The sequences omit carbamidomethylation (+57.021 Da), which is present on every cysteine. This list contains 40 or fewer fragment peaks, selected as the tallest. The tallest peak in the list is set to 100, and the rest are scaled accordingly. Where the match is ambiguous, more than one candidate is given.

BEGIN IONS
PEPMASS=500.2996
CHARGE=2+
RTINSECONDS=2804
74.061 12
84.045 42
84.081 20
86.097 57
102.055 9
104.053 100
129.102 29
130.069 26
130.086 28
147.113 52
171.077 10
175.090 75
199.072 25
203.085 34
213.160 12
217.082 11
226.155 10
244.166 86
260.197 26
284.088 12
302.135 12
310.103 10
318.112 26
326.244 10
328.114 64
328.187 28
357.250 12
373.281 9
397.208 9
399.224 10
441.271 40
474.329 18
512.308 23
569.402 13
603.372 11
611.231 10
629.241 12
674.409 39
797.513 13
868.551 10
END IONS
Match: MADIVLIPK 0.99
Monoisotopic mass: 998.5834 Da; Precursor mass error: +1.2 ppm; Explained intensity: 63%; Protein match: Sll0572 protein (sll0572, P74734); Location: 282-290; Order not shown by the fragments: V5-L6
Assigned peaks: 104.053 [Imm-M] | 244.166 [y2] | 175.090 [a2] | 86.097 [Imm-L/I] | 147.113 [y1] | 441.271 [int(DIVL)] | 203.085 [b2] | 129.102 [y1-H2O] | 328.187 [int(DIV)] | 130.086 [y1-NH3] | 318.112 [b3] | 84.081 [Imm-K-NH3] | 569.402 [y5] | 797.513 [y7] | 357.250 [y3] | 213.160 [int(IV)] | 399.224 [int(ADIV)] | 226.155 [y2-H2O] | 868.551 [y8] | 326.244 [int(IVL)]

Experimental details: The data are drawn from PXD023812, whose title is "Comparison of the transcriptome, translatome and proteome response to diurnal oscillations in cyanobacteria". Source species: Synechocystis sp. PCC 6803 substr. GT-I. Digestion: trypsin. Instrument: Q Exactive HF (fragmentation by HCD).